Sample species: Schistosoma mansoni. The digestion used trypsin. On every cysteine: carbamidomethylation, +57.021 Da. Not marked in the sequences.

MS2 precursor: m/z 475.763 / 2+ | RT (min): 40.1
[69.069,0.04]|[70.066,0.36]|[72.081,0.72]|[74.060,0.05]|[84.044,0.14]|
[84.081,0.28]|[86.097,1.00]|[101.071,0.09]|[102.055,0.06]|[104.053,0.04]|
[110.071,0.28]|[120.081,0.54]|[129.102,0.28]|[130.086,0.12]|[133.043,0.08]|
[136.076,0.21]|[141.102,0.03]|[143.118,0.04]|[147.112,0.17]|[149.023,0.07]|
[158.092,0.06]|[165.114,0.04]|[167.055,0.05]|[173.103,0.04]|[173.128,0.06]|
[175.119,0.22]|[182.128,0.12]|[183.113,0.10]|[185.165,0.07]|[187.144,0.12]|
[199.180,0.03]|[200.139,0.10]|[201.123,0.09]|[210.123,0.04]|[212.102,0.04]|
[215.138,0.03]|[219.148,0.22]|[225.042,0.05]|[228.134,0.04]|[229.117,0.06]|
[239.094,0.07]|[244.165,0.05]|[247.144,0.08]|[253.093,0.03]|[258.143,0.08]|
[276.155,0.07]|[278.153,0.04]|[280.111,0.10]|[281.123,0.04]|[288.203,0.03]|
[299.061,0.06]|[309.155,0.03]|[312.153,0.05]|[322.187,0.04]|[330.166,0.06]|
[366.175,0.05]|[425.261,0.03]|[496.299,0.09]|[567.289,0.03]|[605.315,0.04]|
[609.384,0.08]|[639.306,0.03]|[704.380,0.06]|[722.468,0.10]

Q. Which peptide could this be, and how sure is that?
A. VFVETVEK (prob. 98%)

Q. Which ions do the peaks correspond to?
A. 72.081 immonium V; 120.081 immonium F; 129.102 y1-H2O; 84.081 immonium K-NH3; 219.148 a2; 147.112 y1; 84.044 immonium E-H2O; 130.086 y1-NH3; 258.143 y2-H2O; 247.144 b2; 276.155 y2; 330.166 internal-VET; 102.055 immonium E; 704.380 y6; 74.060 immonium T; 312.153 internal-VET-H2O; 605.315 y5
Apparently also in the isolation window: QVLIAHLR (2+), giving 175.119 y1; 228.134 b2; 288.203 y2; 425.261 y3; 496.299 y4; 609.384 y5; 722.468 y6